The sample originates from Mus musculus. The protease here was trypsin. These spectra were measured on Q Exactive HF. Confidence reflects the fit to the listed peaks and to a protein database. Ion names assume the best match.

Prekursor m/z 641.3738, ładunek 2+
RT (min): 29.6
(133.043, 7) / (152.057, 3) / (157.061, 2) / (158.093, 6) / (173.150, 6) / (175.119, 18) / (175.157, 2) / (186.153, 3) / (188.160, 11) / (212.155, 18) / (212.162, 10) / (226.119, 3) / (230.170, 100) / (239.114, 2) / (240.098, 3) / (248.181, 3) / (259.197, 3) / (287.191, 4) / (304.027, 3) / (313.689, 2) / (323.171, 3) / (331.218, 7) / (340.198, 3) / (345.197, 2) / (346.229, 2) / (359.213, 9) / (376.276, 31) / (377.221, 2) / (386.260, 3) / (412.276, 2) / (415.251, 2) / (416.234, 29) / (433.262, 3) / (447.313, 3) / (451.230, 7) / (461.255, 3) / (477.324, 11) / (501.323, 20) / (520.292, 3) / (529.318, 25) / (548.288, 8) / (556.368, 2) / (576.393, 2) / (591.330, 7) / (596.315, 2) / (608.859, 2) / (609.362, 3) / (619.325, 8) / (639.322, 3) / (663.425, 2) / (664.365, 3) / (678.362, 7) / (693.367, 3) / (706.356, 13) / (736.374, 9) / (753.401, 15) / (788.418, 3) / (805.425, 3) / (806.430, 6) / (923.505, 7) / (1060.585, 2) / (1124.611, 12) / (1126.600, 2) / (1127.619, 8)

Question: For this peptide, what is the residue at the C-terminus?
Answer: It is lysine (K).

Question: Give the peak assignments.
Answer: intact tag = 230.170 | a1 = 259.197 | b1 = 287.191 | a2 = 346.229 | y1 = 376.276 | a3 = 433.262 | b3 = 461.255 | y2 = 477.324 | a4 = 520.292 | b4 = 548.288 | y3 = 576.393 | a5 = 591.330 | b5 = 619.325 | y4 = 663.425 | a6 = 678.362 | b6 = 706.356 | b7 = 805.425

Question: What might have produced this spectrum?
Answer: [+229.1629]-GSSSASVTK[+229.1629] 99%

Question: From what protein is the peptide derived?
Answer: Desmoglein-2 (Dsg2, O55111), residues 704 to 712 (shared; other genes: 1).

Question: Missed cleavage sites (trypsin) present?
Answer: No missed sites.